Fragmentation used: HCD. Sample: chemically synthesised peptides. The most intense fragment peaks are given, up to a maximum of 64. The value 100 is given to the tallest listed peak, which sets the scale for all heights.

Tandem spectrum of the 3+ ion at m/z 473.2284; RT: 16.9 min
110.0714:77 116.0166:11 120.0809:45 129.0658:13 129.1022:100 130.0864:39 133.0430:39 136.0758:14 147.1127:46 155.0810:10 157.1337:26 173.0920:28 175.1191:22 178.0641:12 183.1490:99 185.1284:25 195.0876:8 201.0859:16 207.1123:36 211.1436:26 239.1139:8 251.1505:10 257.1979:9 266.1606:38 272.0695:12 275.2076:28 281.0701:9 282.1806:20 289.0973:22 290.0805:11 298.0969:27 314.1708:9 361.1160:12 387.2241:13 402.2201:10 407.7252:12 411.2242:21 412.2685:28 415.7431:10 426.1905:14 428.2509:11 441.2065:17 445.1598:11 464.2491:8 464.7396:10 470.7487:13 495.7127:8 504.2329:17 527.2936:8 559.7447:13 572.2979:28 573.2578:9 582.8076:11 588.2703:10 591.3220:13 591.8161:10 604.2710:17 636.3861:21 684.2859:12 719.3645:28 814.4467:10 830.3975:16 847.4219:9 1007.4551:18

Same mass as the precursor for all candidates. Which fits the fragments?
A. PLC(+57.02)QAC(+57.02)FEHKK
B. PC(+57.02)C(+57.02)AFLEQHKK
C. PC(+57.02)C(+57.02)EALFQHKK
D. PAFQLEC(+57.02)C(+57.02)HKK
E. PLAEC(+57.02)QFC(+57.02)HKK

Answer: E
The b and y ion matches total 5 for A, 3 for B, 3 for C, 4 for D and 12 for E.

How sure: firm
Fragment ions:
147.1127	y1
275.2076	y2
412.2685	y3
572.2979	y4
719.3645	y5
847.4219	y6
1007.4551	y7
504.2329	y7++
604.2710	y9++
211.1436	b2
282.1806	b3
411.2242	b4
129.1022	y1-H2O
130.0864	y1-NH3
257.1979	y2-H2O
830.3975	y6-NH3
495.7127	y7-NH3++
559.7447	y8-H2O++
183.1490	a2
157.1337	internal-LA-CO
173.0920	internal-AE-CO
185.1284	internal-LA
201.0859	internal-AE
266.1606	internal-HK
272.0695	internal-EC(+57.02)-H2O
289.0973	internal-C(+57.02)Q
290.0805	internal-EC(+57.02)
298.0969	internal-C(+57.02)H
314.1708	internal-LAE
361.1160	internal-AEC(+57.02)
426.1905	internal-C(+57.02)HK
573.2578	internal-FC(+57.02)HK
110.0714	Imm-H
120.0809	Imm-F
133.0430	Imm-C(cam)